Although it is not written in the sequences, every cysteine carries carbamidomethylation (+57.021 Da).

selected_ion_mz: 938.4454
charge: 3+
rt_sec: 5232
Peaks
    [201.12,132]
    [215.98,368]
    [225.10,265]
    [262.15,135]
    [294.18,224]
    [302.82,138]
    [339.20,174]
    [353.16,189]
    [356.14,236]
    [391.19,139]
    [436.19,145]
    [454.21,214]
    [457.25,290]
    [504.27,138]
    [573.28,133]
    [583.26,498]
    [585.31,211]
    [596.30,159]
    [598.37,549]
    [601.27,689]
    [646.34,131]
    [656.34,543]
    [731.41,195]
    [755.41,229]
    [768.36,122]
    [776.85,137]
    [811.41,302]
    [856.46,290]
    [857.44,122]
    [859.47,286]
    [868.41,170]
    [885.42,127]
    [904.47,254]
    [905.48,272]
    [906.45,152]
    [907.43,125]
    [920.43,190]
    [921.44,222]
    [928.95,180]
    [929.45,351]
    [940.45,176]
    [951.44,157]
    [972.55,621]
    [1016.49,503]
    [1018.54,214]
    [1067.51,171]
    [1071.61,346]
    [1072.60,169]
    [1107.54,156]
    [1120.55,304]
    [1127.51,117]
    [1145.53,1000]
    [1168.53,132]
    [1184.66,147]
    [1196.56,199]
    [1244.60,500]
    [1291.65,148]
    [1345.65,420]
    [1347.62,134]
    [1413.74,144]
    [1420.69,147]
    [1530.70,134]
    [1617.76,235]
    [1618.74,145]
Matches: {"SHQTFPLQQESGQTVECTVAQYFK": "confident"}
Formula: C123H185N33O41S
Theoretical neutral mass: 2812.3126 Da
Matched intensity: 49%
Protein's organism: Mus musculus
Termini: one end was not made by the enzyme
Stretches of unproven order: S1-H2, P6-L7, Q8-E10, S11-Q13, F23-K24
Annotation: 201.12 [int(TV)], 225.10 [b2], 294.18 [y2], 339.20 [int(PLQ)], 353.16 [b3], 436.19 [b4-H2O], 454.21 [b4], 457.25 [y3], 573.28 [y9^2+], 583.26 [b5-H2O], 585.31 [y4], 596.30 [int(PLQQE)], 601.27 [b5], 656.34 [y5], 755.41 [y6], 776.85 [b14-NH3^2+], 811.41 [b7], 856.46 [y7], 1016.49 [y8], 1127.51 [y9-H2O], 1145.53 [y9], 1196.56 [b10], 1244.60 [y10], 1345.65 [y11], 1617.76 [y14]

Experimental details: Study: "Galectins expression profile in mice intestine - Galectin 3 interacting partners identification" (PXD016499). Sample origin: Mus musculus. Sample details: strain: C57BL/6; material: jejunum enterocytes. The sample was digested using trypsin. Acquired with HCD fragmentation.